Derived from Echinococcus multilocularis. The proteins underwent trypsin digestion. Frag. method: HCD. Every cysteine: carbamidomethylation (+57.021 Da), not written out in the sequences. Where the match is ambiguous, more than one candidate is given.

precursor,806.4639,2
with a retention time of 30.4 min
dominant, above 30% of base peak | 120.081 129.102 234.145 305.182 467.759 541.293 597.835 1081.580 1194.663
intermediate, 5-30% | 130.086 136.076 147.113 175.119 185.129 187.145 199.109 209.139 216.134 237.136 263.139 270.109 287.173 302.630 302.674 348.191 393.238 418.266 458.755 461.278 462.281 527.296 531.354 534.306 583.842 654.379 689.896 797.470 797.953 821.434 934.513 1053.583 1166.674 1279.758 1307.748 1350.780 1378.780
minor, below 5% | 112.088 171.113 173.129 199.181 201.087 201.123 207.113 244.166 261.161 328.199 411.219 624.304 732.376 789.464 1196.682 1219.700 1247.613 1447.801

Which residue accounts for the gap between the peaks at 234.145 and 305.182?
The gap is 71.037, which matches alanine (A), residue mass 71.037.

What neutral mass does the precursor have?
M = (m/z − 1.00728) × 2 = 1610.913 Da.

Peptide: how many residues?
Its length is 14 residues.

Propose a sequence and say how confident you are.
1) HVRPETTLFIIASK | firm

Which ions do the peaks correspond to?
y1 at 147.113 | y2 at 234.145 | y3 at 305.182 | y4 at 418.266 | y5 at 531.354 | y11 at 1219.700 | b2 at 237.136 | b3 at 393.238 | b7 at 821.434 | b7^2 at 411.219 | b8 at 934.513 | b8^2 at 467.759 | b9 at 1081.580 | b9^2 at 541.293 | b10 at 1194.663 | b10^2 at 597.835 | b11 at 1307.748 | b11^2 at 654.379 | b12 at 1378.780 | b12^2 at 689.896 | y1-H2O at 129.102 | y1-NH3 at 130.086 | y2-H2O at 216.134 | y3-H2O at 287.173 | b8-H2O^2 at 458.755 | b13-H2O at 1447.801 | a2 at 209.139 | a9 at 1053.583 | a10 at 1166.674 | a11 at 1279.758 | precursor-NH3^2 at 797.953 | int(IA) at 185.129 | int(LF) at 261.161 | immonium R-NH3 at 112.088 | immonium F at 120.081

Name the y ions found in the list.
y1, y2, y3, y4, y5 and y11.

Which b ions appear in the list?
b2, b3, b7, b8, b9, b10, b11 and b12.

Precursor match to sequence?
From the calculated m/z, 806.4645, an error of -0.7 ppm follows.